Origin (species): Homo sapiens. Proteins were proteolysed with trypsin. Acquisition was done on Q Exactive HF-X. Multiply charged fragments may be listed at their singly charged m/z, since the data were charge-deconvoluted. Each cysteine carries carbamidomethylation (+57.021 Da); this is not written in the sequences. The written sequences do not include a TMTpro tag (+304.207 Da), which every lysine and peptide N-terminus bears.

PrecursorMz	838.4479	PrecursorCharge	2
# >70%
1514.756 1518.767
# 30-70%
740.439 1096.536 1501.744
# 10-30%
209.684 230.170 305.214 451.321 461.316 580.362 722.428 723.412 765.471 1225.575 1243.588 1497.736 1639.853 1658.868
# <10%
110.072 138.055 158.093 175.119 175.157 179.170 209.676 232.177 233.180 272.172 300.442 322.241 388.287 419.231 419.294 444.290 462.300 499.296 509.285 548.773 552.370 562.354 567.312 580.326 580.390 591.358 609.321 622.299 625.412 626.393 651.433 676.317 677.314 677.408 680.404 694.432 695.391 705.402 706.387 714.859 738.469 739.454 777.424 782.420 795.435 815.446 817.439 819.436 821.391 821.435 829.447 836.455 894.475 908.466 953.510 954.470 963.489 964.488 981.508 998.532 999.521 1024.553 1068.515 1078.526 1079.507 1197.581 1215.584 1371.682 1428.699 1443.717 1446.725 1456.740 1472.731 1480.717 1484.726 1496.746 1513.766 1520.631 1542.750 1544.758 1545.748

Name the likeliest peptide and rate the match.
RFNDGSDEK (99%)

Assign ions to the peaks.
b(7) at 1096.54, b(3) at 722.43, y(2) at 580.36, y(1) at 451.32, b(1) at 461.32, tag ion at 305.21, b(8) at 1225.58, precursor-H2O^2 at 829.45, y(6) at 954.47, y(5)-H2O at 821.44, b(7)-NH3 at 1079.51, b(3)-NH3 at 705.40, a(3) at 694.43, b(7)^2 at 548.77, y(3) at 695.39, y(2)-H2O at 562.35, b(2)-NH3 at 591.36, y(8) at 1215.58, b(6) at 981.51, b(7)-H2O at 1078.53, y(4) at 782.42, y(7) at 1068.52, y(8)-H2O at 1197.58, a(6) at 953.51, b(6)-NH3 at 964.49, a(2) at 580.39, b(5) at 894.48, b(4)^2 at 419.23

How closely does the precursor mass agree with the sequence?
Theoretical m/z 838.4484; mass error -0.6 ppm.